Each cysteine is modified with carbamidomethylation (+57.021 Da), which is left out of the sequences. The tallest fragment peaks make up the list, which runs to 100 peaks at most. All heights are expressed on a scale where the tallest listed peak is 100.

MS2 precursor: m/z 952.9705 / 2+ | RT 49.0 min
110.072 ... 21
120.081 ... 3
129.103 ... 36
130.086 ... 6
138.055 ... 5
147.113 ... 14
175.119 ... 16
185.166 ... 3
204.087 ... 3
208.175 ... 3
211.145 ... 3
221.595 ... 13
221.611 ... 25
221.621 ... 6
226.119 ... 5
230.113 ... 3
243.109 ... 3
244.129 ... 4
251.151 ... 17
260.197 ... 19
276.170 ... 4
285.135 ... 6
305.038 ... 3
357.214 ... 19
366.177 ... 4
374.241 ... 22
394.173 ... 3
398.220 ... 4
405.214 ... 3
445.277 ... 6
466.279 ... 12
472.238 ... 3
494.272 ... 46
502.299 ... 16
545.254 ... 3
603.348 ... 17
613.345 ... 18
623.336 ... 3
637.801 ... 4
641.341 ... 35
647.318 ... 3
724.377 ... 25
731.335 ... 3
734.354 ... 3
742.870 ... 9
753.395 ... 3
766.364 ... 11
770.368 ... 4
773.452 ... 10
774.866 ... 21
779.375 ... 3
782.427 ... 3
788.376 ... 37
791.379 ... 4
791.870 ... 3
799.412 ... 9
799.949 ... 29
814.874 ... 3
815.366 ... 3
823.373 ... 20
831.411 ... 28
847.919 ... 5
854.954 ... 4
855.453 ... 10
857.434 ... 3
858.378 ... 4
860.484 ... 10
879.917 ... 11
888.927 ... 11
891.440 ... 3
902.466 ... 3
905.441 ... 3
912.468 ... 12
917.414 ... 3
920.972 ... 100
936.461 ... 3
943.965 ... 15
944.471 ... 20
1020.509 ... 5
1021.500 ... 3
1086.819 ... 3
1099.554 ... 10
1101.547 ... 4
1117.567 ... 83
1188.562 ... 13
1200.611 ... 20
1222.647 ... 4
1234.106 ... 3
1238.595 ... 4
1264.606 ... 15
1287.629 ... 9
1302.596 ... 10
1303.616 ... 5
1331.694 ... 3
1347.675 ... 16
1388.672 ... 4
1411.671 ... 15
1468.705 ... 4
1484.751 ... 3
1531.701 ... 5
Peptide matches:
* KDIHFM(+15.99)PCSGLTGANLK 50%
* KDIHFM(+15.99)PCSGLTGANIK 50%
Mass alone cannot separate the I and L versions.
Observed mass: 1903.926 Da
Fragment ions for the first candidate: {"y_1+": 147.113, "y_2+": 260.197, "y_3+": 374.241, "y_4+": 445.277, "y_5+": 502.299, "y_6+": 603.348, "y_8+": 773.452, "y_9+": 860.484, "y_10+": 1020.509, "y_11+": 1117.567, "y_12+": 1264.606, "y_13+": 1411.671, "y_14++": 774.866, "y_15++": 831.411, "y_16++": 888.927, "b_2+": 244.129, "b_3+": 357.214, "b_4+": 494.272, "b_5+": 641.341, "b_6+": 788.376, "b_11+": 1302.596, "b_14+": 1531.701, "b_15++": 823.373, "b_16++": 879.917, "y_1-H2O+": 129.103, "y_1-NH3+": 130.086, "y_11-H2O+": 1099.554, "y_12-CH4SO+": 1200.611, "y_13-CH4SO+": 1347.675, "y_14-CH4SO++": 742.870, "y_15-CH4SO++": 799.412, "b_2-H2O+": 226.119, "b_5-H2O+": 623.336, "b_6-CH4SO+": 724.377, "b_6-H2O+": 770.368, "b_11-CH4SO+": 1238.595, "a_4+": 466.279, "a_5+": 613.345, "prec-CH4SO++": 920.972, "prec-H2O++": 943.965, "internal TGA": 230.113, "internal GAN": 243.109, "internal IH": 251.151, "internal HF": 285.135, "internal DIH": 366.177, "internal IHF": 398.220, "internal IHFM(+15.99)": 545.254, "immonium H": 110.072, "immonium F": 120.081, "prec-H2O++ isotope": 944.471}

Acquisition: organism=Homo sapiens. Experimental condition: material: bladder tissue; method: LC-MS/MS, Q Exactive HF. Digest: trypsin. Fragmentation: HCD.